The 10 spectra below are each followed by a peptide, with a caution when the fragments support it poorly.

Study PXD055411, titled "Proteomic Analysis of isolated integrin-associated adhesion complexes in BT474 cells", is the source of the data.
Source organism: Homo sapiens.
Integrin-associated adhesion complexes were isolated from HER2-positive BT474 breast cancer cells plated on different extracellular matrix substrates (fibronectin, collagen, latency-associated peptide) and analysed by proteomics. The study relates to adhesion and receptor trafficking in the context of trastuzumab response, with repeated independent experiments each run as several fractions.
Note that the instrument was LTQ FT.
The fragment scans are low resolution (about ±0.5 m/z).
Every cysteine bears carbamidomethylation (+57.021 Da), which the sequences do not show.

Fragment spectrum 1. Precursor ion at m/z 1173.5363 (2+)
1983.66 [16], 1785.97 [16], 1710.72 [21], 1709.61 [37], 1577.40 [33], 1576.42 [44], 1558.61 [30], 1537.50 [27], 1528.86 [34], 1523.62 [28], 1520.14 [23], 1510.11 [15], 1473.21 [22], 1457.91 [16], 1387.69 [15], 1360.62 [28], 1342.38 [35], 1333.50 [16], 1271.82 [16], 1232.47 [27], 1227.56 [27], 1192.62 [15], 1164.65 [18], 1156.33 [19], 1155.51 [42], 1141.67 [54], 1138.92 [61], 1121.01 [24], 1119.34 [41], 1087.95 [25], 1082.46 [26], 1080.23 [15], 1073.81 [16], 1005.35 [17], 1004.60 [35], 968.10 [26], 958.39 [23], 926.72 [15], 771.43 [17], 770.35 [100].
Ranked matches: no confident match
Observed mass: 2345.058 Da

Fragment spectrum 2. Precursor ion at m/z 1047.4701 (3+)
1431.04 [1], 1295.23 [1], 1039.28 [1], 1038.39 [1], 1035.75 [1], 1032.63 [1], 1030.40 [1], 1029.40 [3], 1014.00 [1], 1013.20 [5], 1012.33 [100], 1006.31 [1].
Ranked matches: no reliable match
Observed mass: 3139.388 Da

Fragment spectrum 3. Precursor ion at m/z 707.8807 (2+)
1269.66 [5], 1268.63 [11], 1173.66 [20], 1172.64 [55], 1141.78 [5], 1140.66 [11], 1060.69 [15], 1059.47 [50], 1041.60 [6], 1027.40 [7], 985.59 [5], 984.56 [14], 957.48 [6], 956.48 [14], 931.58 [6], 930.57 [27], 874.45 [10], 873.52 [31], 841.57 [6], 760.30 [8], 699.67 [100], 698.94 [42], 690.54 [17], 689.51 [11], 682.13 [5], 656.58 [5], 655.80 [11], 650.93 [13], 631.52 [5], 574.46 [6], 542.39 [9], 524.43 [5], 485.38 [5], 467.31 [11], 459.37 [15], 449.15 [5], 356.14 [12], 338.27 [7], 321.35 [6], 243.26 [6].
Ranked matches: {"NLQWLM(+15.99)GAPAGLK": "98%"}
Molecular formula: C64H103N17O17S
Calculated mass: 1413.7439 Da
Observed mass: 1413.747 Da
Ion assignments: 243.26: y2-NH3; 338.27: b3-H2O; 356.14: b3; 467.31: y5-H2O; 485.38: y5; 524.43: b4-H2O; 542.39: b4; 650.93: y12++; 698.94: p-H2O++; 699.67: p-NH3++; 760.30: y8; 841.57: b7-H2O; 873.52: y9; 874.45: y9 isotope; 930.57: b8; 931.58: b8 isotope; 1027.40: b9; 1041.60: y10-H2O; 1059.47: y10; 1268.63: b12; 1269.66: b12 isotope

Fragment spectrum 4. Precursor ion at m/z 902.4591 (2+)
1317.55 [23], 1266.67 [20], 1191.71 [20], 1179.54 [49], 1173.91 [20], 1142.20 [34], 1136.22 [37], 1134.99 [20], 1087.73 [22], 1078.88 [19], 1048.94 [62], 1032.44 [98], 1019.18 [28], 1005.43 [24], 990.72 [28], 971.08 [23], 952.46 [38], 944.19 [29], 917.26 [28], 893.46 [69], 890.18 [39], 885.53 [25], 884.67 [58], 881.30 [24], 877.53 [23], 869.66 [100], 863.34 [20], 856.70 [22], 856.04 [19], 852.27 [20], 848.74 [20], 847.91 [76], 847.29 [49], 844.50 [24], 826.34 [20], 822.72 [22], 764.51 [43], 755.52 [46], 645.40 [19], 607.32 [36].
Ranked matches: none found
Observed mass: 1802.904 Da

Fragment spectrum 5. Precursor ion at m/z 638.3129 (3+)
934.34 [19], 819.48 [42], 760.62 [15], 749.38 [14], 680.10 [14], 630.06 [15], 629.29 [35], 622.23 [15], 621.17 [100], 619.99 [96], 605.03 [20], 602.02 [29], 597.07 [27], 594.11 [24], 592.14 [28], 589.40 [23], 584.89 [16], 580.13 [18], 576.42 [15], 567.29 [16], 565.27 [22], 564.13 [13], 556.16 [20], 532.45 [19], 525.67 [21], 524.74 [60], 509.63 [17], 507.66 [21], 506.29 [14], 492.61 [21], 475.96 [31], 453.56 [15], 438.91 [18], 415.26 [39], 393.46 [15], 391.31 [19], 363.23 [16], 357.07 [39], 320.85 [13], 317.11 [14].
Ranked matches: unassigned
Observed mass: 1911.917 Da

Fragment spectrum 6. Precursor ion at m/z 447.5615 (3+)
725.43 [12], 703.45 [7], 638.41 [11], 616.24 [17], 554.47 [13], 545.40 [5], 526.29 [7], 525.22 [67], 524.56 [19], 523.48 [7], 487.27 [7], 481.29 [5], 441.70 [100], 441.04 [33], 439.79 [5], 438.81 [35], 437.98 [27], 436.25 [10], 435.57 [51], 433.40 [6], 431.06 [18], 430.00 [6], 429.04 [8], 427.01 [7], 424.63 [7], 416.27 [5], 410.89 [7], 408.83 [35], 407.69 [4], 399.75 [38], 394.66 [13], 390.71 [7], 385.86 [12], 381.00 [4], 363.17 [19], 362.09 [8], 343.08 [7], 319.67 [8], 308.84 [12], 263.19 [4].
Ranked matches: unassigned
Observed mass: 1339.663 Da

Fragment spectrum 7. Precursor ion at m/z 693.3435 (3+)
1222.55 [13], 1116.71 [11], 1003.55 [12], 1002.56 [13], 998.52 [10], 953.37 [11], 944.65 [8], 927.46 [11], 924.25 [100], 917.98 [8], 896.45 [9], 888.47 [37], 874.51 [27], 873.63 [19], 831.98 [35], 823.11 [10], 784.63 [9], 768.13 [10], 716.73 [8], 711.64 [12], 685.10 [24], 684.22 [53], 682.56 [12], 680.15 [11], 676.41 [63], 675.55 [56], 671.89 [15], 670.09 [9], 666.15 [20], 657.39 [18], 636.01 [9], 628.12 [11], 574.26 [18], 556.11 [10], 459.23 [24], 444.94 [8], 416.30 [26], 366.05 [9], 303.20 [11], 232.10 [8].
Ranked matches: {"RCVPDPDTGLYM(+15.99)LQLAGR": "95%"}
Molecular formula: C88H144N26O28S2
Calculated mass: 2077.0085 Da
Observed mass: 2077.009 Da
Ion assignments: 232.10: y2; 303.20: y3; 416.30: y4 or b3; 556.11: b10++; 628.12: b5; 657.39: y6; 711.64: b12++; 716.73: y13-H2O++; 768.13: b13++; 823.11: b14-H2O++ or y15-H2O++; 831.98: y15++ or b14++; 888.47: b15++; 924.25: b16++; 998.52: b9

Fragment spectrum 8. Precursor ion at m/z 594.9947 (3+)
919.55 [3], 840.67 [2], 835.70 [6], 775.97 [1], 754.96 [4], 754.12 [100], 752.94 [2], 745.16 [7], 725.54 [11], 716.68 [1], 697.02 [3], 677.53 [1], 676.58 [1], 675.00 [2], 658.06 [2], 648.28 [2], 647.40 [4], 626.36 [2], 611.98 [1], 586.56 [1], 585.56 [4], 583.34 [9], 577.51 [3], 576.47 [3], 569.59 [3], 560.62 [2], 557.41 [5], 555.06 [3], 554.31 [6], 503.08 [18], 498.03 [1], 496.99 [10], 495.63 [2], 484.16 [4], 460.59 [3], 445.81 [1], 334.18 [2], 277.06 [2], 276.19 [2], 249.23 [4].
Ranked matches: not identified
Observed mass: 1781.962 Da

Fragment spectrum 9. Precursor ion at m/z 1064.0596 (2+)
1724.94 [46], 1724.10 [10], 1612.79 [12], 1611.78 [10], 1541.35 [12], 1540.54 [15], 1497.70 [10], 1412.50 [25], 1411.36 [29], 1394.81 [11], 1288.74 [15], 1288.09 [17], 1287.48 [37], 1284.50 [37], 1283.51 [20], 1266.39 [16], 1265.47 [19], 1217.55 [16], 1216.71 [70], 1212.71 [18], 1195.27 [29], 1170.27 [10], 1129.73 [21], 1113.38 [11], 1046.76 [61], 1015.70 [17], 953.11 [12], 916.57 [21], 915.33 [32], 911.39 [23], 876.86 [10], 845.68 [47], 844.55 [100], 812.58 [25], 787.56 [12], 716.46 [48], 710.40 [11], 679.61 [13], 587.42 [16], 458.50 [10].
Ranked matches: no reliable match
Observed mass: 2126.105 Da

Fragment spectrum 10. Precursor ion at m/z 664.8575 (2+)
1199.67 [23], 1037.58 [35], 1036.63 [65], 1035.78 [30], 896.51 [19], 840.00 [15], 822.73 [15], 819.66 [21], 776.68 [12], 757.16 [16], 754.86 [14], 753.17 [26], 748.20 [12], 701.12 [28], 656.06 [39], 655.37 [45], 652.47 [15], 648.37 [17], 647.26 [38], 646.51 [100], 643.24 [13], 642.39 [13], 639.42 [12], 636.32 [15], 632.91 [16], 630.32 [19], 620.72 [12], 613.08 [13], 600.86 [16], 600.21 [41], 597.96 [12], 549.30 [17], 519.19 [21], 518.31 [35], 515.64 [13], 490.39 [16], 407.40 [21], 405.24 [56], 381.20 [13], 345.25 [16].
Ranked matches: no reliable match
Observed mass: 1327.700 Da